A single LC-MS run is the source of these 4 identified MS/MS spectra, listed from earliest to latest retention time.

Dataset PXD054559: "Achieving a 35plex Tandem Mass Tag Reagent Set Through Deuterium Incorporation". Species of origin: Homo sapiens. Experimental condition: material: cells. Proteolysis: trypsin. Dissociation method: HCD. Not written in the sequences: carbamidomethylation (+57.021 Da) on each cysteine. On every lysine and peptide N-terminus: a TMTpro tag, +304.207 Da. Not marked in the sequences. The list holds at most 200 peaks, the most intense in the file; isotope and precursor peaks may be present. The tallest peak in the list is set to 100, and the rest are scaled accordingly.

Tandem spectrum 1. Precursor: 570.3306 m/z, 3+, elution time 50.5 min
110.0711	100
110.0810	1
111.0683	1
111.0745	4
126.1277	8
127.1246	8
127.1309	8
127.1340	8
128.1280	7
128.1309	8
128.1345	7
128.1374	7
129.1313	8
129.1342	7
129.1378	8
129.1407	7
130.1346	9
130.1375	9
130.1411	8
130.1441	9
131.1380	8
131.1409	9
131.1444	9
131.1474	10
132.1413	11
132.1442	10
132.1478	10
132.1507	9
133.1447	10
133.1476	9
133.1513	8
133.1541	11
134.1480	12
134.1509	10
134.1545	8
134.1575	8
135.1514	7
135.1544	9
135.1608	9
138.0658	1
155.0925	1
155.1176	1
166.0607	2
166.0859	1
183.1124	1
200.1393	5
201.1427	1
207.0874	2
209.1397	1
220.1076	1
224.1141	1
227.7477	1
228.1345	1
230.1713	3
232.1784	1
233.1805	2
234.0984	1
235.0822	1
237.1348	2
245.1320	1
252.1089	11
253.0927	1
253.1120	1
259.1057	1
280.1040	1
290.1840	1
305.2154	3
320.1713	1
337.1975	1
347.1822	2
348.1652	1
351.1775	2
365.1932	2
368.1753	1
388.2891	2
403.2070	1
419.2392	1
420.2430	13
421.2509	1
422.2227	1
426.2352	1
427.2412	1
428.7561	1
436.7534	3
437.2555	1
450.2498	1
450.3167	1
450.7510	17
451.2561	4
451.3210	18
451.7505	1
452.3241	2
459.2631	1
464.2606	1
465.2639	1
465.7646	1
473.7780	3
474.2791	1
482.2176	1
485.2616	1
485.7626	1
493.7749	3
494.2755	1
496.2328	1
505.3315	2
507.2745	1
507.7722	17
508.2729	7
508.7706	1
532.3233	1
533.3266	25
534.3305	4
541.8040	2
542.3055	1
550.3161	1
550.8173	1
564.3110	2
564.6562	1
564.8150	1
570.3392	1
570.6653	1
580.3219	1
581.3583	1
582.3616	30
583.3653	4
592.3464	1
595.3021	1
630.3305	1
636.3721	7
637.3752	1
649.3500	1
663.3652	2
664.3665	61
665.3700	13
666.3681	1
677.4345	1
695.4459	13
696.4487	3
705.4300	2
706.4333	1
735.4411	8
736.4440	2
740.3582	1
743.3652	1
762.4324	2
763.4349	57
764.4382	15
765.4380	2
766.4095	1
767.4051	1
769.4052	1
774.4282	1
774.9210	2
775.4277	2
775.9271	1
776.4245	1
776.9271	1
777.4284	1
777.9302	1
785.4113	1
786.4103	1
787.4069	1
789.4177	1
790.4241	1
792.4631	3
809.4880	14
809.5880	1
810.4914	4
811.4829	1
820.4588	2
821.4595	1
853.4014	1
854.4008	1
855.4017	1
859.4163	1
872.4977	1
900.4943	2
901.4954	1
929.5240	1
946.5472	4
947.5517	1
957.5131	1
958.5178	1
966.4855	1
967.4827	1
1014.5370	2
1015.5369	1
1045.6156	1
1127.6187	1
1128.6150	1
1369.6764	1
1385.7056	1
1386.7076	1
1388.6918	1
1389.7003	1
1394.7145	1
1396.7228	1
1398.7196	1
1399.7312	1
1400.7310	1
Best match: DLMVHNIMK
Est. probability: 99%
Runners-up: n/a
Calculated monoisotopic mass: 1707.9661 Da | Mass error: +2.3 ppm | Matched intensity: 90% | Stretches of unproven order: none
Identified fragments:
110.0711	imm. H
664.3665	b3
763.4349	b4
582.3616	y2
533.3266	b2
451.3210	y1
507.7722	b6++
450.7510	b5++
764.4382	b4 isotope
809.4880	y4
420.2430	b1
695.4459	y3
665.3700	b3 isotope
134.1480	reporter
252.1089	HN internal
132.1413	reporter
133.1541	reporter
132.1478	reporter
133.1447	reporter
132.1442	reporter
134.1509	reporter
131.1474	reporter
133.1476	reporter
135.1608	reporter
130.1441	reporter
130.1346	reporter
130.1375	reporter
131.1409	reporter
131.1444	reporter
135.1544	reporter
132.1507	reporter
130.1411	reporter
128.1309	reporter
126.1277	reporter
129.1313	reporter
735.4411	a4
127.1340	reporter
127.1246	reporter
127.1309	reporter
134.1545	reporter
131.1380	reporter
134.1575	reporter
129.1378	reporter
133.1513	reporter
128.1374	reporter
129.1407	reporter
636.3721	a3
128.1345	reporter
129.1342	reporter
135.1514	reporter
508.2729	b6++ isotope
128.1280	reporter
200.1393	NI-CO internal
583.3653	y2 isotope
451.2561	b5++ isotope
946.5472	y5
111.0745	imm. H isotope
810.4914	y4 isotope
534.3305	b2 isotope
696.4487	y3 isotope
305.2154	tag ion
792.4631	y4-NH3
473.7780	y5++
900.4943	b5
237.1348	VH internal
452.3241	y1 isotope
564.3110	b7++
365.1932	HNI internal
505.3315	a2
351.1775	VHN internal
736.4440	a4 isotope
1014.5370	b6
765.4380	b4 2nd isotope
929.5240	y5-NH3
947.5517	y5 isotope
564.8150	b7++ isotope
224.1141	HN-CO internal
637.3752	a3 isotope
666.3681	b3 2nd isotope
209.1397	VH-CO internal
508.7706	b6++ 2nd isotope
465.2639	y5-NH3++
228.1345	NI internal
1045.6156	y6
1015.5369	b6 isotope
474.2791	y5++ isotope
253.1120	HN internal isotope
564.6562	p-NH3+++
872.4977	a5
1128.6150	b7 isotope
1127.6187	b7
580.3219	y7-NH3++
496.2328	HNIM internal
482.2176	MVHN internal
901.4954	b5 isotope
677.4345	y3-H2O
464.2606	VHNI internal
245.1320	LM internal
465.7646	y5-NH3++ isotope
368.1753	MVH internal
201.1427	NI-CO internal isotope

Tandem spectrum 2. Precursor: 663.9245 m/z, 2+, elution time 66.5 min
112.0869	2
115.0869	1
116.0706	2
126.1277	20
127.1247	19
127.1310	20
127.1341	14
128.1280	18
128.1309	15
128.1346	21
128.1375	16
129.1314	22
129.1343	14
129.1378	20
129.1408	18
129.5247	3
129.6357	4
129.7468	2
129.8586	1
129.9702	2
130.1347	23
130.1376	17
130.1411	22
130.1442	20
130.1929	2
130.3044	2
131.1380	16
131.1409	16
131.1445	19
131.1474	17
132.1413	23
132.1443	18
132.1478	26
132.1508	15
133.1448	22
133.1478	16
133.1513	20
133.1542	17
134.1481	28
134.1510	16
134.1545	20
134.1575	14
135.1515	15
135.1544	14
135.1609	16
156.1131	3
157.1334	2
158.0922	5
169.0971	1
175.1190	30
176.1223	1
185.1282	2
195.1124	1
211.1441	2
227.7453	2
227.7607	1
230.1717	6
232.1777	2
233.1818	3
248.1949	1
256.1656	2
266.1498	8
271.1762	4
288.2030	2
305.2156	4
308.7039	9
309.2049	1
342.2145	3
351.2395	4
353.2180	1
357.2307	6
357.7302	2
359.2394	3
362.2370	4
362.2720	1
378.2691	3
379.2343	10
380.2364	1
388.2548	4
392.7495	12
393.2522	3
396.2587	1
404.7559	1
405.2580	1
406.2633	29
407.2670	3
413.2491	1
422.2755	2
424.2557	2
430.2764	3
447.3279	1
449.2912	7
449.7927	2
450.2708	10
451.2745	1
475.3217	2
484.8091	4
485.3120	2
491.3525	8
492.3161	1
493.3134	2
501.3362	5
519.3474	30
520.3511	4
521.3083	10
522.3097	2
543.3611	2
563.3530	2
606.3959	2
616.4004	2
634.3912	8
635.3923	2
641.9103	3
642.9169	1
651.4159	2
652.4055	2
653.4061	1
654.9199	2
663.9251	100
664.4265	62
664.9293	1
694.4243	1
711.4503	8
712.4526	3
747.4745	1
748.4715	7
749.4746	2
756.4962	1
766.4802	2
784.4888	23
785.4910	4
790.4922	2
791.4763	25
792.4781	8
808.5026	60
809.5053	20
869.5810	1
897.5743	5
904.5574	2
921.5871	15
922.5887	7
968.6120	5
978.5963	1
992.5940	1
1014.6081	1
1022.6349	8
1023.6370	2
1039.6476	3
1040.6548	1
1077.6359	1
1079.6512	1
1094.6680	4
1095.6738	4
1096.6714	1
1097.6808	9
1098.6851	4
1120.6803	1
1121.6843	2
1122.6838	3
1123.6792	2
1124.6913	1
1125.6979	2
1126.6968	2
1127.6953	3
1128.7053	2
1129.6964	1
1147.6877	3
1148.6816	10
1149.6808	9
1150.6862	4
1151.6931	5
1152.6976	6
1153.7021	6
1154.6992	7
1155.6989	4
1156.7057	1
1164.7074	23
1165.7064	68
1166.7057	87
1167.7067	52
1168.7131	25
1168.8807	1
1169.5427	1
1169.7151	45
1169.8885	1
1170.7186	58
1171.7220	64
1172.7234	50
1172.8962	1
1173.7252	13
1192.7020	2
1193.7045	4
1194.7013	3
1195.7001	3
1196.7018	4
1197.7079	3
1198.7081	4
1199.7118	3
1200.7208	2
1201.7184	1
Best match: TLPPALAALR
Est. probability: 99%
Runners-up: n/a
Calculated monoisotopic mass: 1325.8356 Da | Mass error: -0.8 ppm | Matched intensity: 60% | Stretches of unproven order: P4-A5
Identified fragments:
663.9251	p++
664.4265	p++ isotope
808.5026	y8
175.1190	y1
519.3474	b2
406.2633	b1
134.1481	reporter
132.1478	reporter
791.4763	y8-NH3
784.4888	b5
132.1413	reporter
130.1347	reporter
129.1314	reporter
130.1411	reporter
133.1448	reporter
128.1346	reporter
133.1513	reporter
130.1442	reporter
126.1277	reporter
127.1310	reporter
134.1545	reporter
809.5053	y8 isotope
129.1378	reporter
131.1445	reporter
127.1247	reporter
129.1408	reporter
132.1443	reporter
128.1280	reporter
131.1474	reporter
133.1542	reporter
130.1376	reporter
131.1380	reporter
133.1478	reporter
135.1609	reporter
128.1375	reporter
131.1409	reporter
134.1510	reporter
128.1309	reporter
135.1515	reporter
921.5871	y9
132.1508	reporter
129.1343	reporter
134.1575	reporter
127.1341	reporter
135.1544	reporter
521.3083	PPALAA internal
450.2708	PPALA internal
379.2343	LPPA internal
266.1498	PPA internal
491.3525	a2
711.4503	y7
792.4781	y8-NH3 isotope
922.5887	y9 isotope
501.3362	b2-H2O
158.0922	y1-NH3
968.6120	b7
897.5743	b6
785.4910	b5 isotope
271.1762	y2-NH3
305.2156	tag ion
520.3511	b2 isotope
1039.6476	b8
712.4526	y7 isotope
378.2691	a1
359.2394	y3
430.2764	y4
342.2145	y3-NH3
407.2670	b1 isotope
288.2030	y2
543.3611	y5
616.4004	b3
654.9199	p-H2O++
522.3097	PPALAA internal isotope
256.1656	ALA internal
424.2557	PALAA internal
112.0869	imm. R-NH3
904.5574	y9-NH3
766.4802	b5-H2O
451.2745	PPALA internal isotope
380.2364	LPPA internal isotope
353.2180	PALA internal
756.4962	a5
1040.6548	b8 isotope
404.7559	y8++
869.5810	a6
694.4243	y7-NH3
664.9293	p++ 2nd isotope
176.1223	y1 isotope
413.2491	y4-NH3

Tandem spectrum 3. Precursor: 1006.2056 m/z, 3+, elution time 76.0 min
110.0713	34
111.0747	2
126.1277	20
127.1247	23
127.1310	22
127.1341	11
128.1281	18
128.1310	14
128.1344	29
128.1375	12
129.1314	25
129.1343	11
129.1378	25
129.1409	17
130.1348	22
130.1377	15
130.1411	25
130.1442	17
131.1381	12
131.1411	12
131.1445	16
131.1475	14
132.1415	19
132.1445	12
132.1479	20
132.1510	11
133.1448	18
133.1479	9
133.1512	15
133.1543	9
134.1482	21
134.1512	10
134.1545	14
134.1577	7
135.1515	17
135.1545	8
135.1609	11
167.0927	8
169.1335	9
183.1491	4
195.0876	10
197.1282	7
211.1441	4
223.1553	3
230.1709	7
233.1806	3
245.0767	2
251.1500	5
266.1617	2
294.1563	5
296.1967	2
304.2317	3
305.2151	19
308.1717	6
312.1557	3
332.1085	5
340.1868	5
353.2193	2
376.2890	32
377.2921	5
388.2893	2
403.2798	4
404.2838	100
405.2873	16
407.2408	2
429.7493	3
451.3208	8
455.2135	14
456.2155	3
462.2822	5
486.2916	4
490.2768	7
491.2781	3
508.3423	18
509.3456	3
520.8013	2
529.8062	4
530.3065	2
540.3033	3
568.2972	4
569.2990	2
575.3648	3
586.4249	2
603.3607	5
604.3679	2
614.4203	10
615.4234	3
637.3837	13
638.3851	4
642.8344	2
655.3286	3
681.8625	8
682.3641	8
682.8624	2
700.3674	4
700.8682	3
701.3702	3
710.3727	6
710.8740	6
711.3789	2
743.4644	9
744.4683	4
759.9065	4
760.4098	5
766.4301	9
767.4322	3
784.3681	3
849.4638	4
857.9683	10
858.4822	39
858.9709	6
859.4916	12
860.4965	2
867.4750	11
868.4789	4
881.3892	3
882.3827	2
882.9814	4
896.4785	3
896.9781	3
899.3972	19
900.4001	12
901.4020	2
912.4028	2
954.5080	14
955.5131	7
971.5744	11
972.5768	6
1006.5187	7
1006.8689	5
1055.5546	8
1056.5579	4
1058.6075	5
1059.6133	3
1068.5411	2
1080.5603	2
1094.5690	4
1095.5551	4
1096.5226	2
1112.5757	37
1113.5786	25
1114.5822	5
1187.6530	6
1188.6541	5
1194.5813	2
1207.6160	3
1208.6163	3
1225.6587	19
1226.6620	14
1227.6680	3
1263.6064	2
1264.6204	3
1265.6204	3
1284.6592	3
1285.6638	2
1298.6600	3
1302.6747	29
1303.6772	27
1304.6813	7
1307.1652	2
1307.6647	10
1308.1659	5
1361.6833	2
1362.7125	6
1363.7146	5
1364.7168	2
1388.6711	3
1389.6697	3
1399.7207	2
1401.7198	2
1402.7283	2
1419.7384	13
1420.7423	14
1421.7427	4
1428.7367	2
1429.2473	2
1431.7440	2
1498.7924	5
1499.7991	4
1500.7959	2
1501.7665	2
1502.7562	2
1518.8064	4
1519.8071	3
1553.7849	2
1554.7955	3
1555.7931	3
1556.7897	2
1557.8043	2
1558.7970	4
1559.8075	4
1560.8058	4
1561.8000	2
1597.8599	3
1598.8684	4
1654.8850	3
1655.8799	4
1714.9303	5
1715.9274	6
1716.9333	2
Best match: VPLEDLSEDPVVGHLGTSTEEGK
Est. probability: 99%
Runners-up: n/a
Calculated monoisotopic mass: 3015.5898 Da | Mass error: +1.7 ppm | Matched intensity: 88% | Stretches of unproven order: P2-L3
Identified fragments:
404.2838	b1
858.4822	b5
1112.5757	y8
110.0713	imm. H
376.2890	a1
128.1344	reporter
1302.6747	b9
1303.6772	b9 isotope
130.1411	reporter
129.1314	reporter
1113.5786	y8 isotope
129.1378	reporter
127.1247	reporter
130.1348	reporter
127.1310	reporter
134.1482	reporter
126.1277	reporter
132.1479	reporter
132.1415	reporter
305.2151	tag ion
1225.6587	y9
128.1281	reporter
508.3423	y2
133.1448	reporter
130.1442	reporter
135.1515	reporter
129.1409	reporter
131.1445	reporter
405.2873	b1 isotope
133.1512	reporter
130.1377	reporter
134.1545	reporter
131.1475	reporter
455.2135	PLED internal
1420.7423	y11 isotope
1226.6620	y9 isotope
954.5080	y6
128.1310	reporter
1419.7384	y11
637.3837	y3
128.1375	reporter
131.1411	reporter
131.1381	reporter
859.4916	b5 isotope
132.1445	reporter
127.1341	reporter
132.1510	reporter
135.1609	reporter
129.1343	reporter
971.5744	b6
867.4750	y5
195.0876	GH internal
857.9683	y14++
614.4203	b3
134.1512	reporter
133.1543	reporter
743.4644	b4
133.1479	reporter
169.1335	PV-CO internal
766.4301	y4
682.3641	y10++ isotope
167.0927	GH-CO internal
451.3208	y1
681.8625	y10++
1055.5546	y7
135.1545	reporter
197.1282	PV internal
134.1577	reporter
1304.6813	b9 2nd isotope
955.5131	y6 isotope
490.2768	PVVGH internal
1715.9274	y14 isotope
972.5768	b6 isotope
308.1717	GHL internal
1362.7125	y10
1187.6530	b8
710.3727	y11++
710.8740	y11++ isotope
1363.7146	y10 isotope
1058.6075	b7
1114.5822	y8 2nd isotope
340.1868	PLE internal
760.4098	y12++ isotope
294.1563	VGH internal
332.1085	SED internal
377.2921	a1 isotope
603.3607	PVVGHL internal
1714.9303	y14
251.1500	HL internal
1498.7924	b11
1188.6541	b8 isotope
568.2972	PLEDL internal
849.4638	y5-H2O
183.1491	PL-CO internal
759.9065	y12++
1499.7991	b11 isotope
1421.7427	y11 2nd isotope
1056.5579	y7 isotope
1518.8064	y12
211.1441	PL internal
868.4789	y5 isotope
638.3851	y3 isotope
744.4683	b4 isotope
1095.5551	y8-NH3
1655.8799	b13 isotope
1094.5690	y8-H2O
1598.8684	b12 isotope
896.9781	b14++ isotope
509.3456	y2 isotope
1227.6680	y9 2nd isotope
1519.8071	y12 isotope
767.4322	y4 isotope
456.2155	PLED internal isotope
1059.6133	b7 isotope
1654.8850	b13
896.4785	b14++
223.1553	HL-CO internal
312.1557	DPV internal
655.3286	PLEDLS internal
1284.6592	b9-H2O
615.4234	b3 isotope
491.2781	PVVGH internal isotope
1298.6600	y22-NH3++
1597.8599	b12
111.0747	imm. H isotope
569.2990	PLEDL internal isotope
1364.7168	y10 2nd isotope
353.2193	PVVG internal
1285.6638	b9-H2O isotope
296.1967	PVV internal
682.8624	y10++ 2nd isotope
1716.9333	y14 2nd isotope
1401.7198	y11-H2O
1402.7283	y11-H2O isotope
245.0767	ED internal
407.2408	VGHL internal
1500.7959	b11 2nd isotope
586.4249	a3
1307.1652	y22++
604.3679	PVVGHL internal isotope
860.4965	b5 2nd isotope
711.3789	y11++ 2nd isotope
1399.7207	b10

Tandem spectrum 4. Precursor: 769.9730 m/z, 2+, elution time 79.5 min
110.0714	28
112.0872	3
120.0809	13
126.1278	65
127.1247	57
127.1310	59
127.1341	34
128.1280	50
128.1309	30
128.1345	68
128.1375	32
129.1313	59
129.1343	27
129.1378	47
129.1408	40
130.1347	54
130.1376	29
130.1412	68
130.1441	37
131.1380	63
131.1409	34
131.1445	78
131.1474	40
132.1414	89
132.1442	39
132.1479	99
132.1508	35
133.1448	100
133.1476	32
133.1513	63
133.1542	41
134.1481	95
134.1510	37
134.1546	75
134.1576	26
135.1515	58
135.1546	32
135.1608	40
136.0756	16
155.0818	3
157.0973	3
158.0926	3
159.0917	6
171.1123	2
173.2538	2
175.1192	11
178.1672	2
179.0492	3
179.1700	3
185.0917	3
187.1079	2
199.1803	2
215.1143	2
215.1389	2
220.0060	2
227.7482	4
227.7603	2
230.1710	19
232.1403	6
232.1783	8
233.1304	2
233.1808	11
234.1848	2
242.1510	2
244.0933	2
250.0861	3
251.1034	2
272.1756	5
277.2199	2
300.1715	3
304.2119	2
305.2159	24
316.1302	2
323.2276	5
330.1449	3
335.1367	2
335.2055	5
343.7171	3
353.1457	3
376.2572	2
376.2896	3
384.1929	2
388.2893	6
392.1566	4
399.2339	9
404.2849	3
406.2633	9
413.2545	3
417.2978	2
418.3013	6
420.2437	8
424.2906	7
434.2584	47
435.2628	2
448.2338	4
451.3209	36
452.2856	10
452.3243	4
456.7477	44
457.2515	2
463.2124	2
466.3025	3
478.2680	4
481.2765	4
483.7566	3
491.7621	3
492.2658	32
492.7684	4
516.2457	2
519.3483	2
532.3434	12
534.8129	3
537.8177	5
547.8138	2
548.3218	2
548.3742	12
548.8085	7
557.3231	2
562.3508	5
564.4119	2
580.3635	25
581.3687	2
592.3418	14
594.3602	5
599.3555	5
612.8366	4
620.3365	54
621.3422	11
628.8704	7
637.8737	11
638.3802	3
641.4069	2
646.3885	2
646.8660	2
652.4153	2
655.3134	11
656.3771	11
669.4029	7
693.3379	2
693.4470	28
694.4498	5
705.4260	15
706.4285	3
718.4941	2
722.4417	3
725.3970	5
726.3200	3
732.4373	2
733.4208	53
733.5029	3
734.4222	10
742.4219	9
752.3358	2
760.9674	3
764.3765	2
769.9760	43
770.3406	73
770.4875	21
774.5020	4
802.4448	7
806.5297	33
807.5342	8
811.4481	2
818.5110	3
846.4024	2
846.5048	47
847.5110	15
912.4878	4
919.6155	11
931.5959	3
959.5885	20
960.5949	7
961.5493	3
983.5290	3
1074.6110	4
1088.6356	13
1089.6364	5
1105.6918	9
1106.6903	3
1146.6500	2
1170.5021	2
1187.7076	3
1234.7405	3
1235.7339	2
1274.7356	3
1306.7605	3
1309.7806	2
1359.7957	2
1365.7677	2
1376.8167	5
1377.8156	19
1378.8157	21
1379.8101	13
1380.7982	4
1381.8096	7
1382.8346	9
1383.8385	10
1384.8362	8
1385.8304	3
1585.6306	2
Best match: EWILLEK
Est. probability: 99%
Runners-up: n/a
Calculated monoisotopic mass: 1537.9365 Da | Mass error: -3.3 ppm | Matched intensity: 76% | Stretches of unproven order: none
Identified fragments:
133.1448	reporter
132.1479	reporter
134.1481	reporter
132.1414	reporter
131.1445	reporter
134.1546	reporter
128.1345	reporter
130.1412	reporter
126.1278	reporter
131.1380	reporter
133.1513	reporter
129.1313	reporter
127.1310	reporter
135.1515	reporter
127.1247	reporter
130.1347	reporter
620.3365	b2
733.4208	b3
128.1280	reporter
129.1378	reporter
846.5048	b4
434.2584	b1
769.9760	p++
133.1542	reporter
129.1408	reporter
135.1608	reporter
131.1474	reporter
132.1442	reporter
130.1441	reporter
134.1510	reporter
451.3209	y1
132.1508	reporter
131.1409	reporter
127.1341	reporter
806.5297	y4
135.1546	reporter
133.1476	reporter
128.1375	reporter
128.1309	reporter
130.1376	reporter
693.4470	y3
129.1343	reporter
134.1576	reporter
580.3635	y2
305.2159	tag ion
959.5885	b5
847.5110	b4 isotope
705.4260	a3
592.3418	a2
1088.6356	b6
621.3422	b2 isotope
919.6155	y5
734.4222	b3 isotope
1105.6918	y6
406.2633	a1
807.5342	y4 isotope
960.5949	b5 isotope
159.0917	imm. W
562.3508	y2-H2O
272.1756	WI-CO internal
1089.6364	b6 isotope
694.4498	y3 isotope
452.3243	y1 isotope
706.4285	a3 isotope
818.5110	a4
1106.6903	y6 isotope
931.5959	a5
413.2545	WIL internal
760.9674	p-H2O++
300.1715	WI internal
435.2628	b1 isotope
581.3687	y2 isotope